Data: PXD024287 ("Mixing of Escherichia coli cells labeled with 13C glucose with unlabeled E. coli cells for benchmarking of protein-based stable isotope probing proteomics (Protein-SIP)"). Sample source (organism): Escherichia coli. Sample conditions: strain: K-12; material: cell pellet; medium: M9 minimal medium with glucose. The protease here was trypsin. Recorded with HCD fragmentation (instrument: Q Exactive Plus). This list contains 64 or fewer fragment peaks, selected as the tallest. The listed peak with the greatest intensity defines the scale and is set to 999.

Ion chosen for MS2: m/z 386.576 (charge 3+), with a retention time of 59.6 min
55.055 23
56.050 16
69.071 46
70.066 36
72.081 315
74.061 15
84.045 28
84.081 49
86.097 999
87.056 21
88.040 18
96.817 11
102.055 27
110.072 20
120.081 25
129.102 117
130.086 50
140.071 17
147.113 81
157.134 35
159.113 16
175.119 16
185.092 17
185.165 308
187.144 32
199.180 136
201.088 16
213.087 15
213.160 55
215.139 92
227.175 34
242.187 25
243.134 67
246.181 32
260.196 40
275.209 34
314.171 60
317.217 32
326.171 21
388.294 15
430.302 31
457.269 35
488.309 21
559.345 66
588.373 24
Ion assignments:
147.113 y1
74.061 y1^2
275.209 y2
388.294 y3
588.373 y5
227.175 b2
457.269 b4
129.102 y1-18
130.086 y1-17
199.180 a2
187.144 TL-28 internal
201.088 AE internal
215.139 TL internal
242.187 IK internal
243.134 LE internal
314.171 LAE internal
84.045 E-18 immonium
84.081 K-17 immonium
86.097 L/I immonium
102.055 E immonium
Top hit: ILETLAEIKK
Confidence: firm, 99%
Modified residues: none; Elemental formula: C53H96N12O16; Bond coverage: 6 of 9; Protein: Oligopeptidase A (prlC, P27298); Position in protein: 573-582; Order not shown by the fragments: E3-T4, A6-E7